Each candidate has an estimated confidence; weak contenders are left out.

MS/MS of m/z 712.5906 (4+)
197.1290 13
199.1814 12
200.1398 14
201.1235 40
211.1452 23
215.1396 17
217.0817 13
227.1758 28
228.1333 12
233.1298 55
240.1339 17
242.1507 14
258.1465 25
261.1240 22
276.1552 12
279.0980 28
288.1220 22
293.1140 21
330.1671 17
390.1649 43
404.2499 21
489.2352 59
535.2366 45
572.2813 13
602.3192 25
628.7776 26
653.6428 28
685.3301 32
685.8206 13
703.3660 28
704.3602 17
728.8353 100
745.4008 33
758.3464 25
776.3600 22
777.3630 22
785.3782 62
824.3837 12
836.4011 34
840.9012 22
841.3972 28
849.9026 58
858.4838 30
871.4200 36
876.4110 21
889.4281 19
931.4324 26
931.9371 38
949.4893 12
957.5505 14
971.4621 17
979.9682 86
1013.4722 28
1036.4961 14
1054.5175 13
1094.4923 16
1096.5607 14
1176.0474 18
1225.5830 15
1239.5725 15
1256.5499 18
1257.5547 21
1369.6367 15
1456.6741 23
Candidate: ADTPIYDLPYEISINEHNENDKEK [0.99]
Modifications: none; Calculated monoisotopic mass: 2846.3246 Da; Error: +3.0 ppm; Share of listed intensity explained: 71%; Cleavages seen: 13 of 23; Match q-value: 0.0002; Observed mass: 2846.333 Da
Annotation: 200.14 [int. IN-CO], 211.15 [int. PI], 217.08 [int. DT], 228.13 [int. IN], 233.13 [int. PY-CO], 258.15 [y2-H2O], 261.12 [int. PY], 276.16 [y2], 279.10 [int. YD], 288.12 [b3], 293.11 [int. YE], 390.16 [int. PYE], 404.25 [y3], 489.24 [int. PIYD], 602.32 [int. PIYDL], 628.78 [y10²⁺], 653.64 [y16³⁺], 685.33 [y11²⁺], 703.37 [int. PYEISI], 728.84 [y12²⁺], 758.35 [b7-H2O], 776.36 [b7], 785.38 [y13²⁺], 840.90 [y14-H2O²⁺], 841.40 [y14-NH3²⁺], 849.90 [y14²⁺], 871.42 [b8-H2O], 876.41 [y7], 889.43 [b8], 931.43 [y15²⁺], 931.94 [y15²⁺ iso1], 971.46 [y16-NH3²⁺], 979.97 [y16²⁺], 1013.47 [y8], 1036.50 [y17²⁺], 1256.55 [y10], 1257.55 [y10 iso1], 1369.64 [y11], 1456.67 [y12]
Looks chimeric with: TVEFITTVPC(+57.02)MK (2+, m/z 713.36): 201.12 [b2], 330.17 [b3], 535.24 [y4], 836.40 [y7], 949.49 [y8], 1096.56 [y9]

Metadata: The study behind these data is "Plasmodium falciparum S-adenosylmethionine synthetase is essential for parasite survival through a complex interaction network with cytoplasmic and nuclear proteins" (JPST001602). Conditions of this sample: organism: Plasmodium falciparum; strain: NF54; extract: streptavidin pull-down of biotinylated proteins; method: nanoLC-MS/MS Orbitrap Exploris 480 DDA positive mode. Protease: trypsin. The method of fragmentation was HCD.